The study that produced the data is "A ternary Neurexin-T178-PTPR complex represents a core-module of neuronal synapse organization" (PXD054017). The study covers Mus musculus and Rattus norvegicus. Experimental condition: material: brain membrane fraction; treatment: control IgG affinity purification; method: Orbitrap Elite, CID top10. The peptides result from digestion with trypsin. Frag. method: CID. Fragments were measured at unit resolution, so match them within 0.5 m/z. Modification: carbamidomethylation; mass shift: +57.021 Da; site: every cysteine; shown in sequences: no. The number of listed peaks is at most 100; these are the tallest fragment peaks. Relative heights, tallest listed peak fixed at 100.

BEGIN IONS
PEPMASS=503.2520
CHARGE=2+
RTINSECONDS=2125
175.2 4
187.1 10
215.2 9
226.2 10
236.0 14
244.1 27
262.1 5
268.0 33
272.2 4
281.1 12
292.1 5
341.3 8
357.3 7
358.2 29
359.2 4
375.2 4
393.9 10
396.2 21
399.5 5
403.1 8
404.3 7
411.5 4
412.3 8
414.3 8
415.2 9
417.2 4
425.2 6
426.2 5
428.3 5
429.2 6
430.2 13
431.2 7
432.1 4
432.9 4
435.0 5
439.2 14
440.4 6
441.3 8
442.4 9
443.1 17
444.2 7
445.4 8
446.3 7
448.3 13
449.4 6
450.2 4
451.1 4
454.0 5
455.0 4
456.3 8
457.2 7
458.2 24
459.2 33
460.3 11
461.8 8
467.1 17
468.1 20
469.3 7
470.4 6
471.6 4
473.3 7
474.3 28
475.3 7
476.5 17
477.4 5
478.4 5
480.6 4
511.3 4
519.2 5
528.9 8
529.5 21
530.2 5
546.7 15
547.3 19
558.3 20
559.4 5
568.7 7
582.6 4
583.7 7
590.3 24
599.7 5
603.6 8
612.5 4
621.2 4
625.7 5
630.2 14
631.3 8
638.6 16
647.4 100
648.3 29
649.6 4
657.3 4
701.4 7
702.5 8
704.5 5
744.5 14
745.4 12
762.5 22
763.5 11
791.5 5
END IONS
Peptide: FNSVVTNPQ
Estimated probability: 98%
Elemental formula: C44H68N12O15
Calculated mass: 1004.4927 Da
Intensity explained: 22%
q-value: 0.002
Measured neutral mass: 1004.489 Da
Peptide ends: one end was not made by the enzyme
Residues whose order the peaks leave open: F1-N2, P8-Q9
Fragment annotation: y4 = 459.2, y3 = 358.2, y2 or b2-H2O = 244.1, b7 = 762.5, y5 = 558.3, b5 = 547.3, y7 or b7-H2O = 744.5, b4 = 448.3, b4-H2O = 430.2, y4 M+1 = 460.3, b7 M+1 = 763.5, y2-H2O = 226.2, b2 = 262.1, y5 M+1 = 559.4, y6 = 657.3, y3 M+1 = 359.2